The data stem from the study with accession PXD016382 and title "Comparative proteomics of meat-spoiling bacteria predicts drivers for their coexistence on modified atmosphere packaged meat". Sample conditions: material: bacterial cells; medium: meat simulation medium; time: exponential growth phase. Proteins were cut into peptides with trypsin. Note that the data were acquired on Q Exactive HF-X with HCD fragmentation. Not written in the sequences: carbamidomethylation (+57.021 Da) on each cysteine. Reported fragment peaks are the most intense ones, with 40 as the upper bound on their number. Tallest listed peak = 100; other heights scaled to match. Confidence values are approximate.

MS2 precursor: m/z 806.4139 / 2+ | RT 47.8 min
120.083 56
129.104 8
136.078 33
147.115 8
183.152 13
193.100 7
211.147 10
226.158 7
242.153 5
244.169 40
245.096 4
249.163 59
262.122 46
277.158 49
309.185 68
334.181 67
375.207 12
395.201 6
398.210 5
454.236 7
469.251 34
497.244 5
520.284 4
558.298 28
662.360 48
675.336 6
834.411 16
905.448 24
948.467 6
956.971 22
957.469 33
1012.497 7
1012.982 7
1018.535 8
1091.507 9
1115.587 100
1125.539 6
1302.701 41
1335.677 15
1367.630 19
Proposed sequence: YIGYPIAGDPTYGPK [99%]
Formula: C77H110N16O22
Precursor error: +9.4 ppm
Backbone bonds with an ion: 9 of 14
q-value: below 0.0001
Measured neutral mass: 1610.813 Da
Residues the ladder does not order: Y1-I2, G8-D9, P10-G13
Peaks accounted for:
mz,ion
129.104,y1-H2O
136.078,imm(Y)
147.115,y1
183.152,PI-CO internal
211.147,PI internal
226.158,y2-H2O
242.153,IAG internal
244.169,y2
249.163,a2
277.158,b2
334.181,b3
454.236,PIAGD internal
469.251,a4
497.244,b4
558.298,y11^2
662.360,y6
834.411,y8
905.448,y9
1018.535,y10
1115.587,y11
1335.677,y13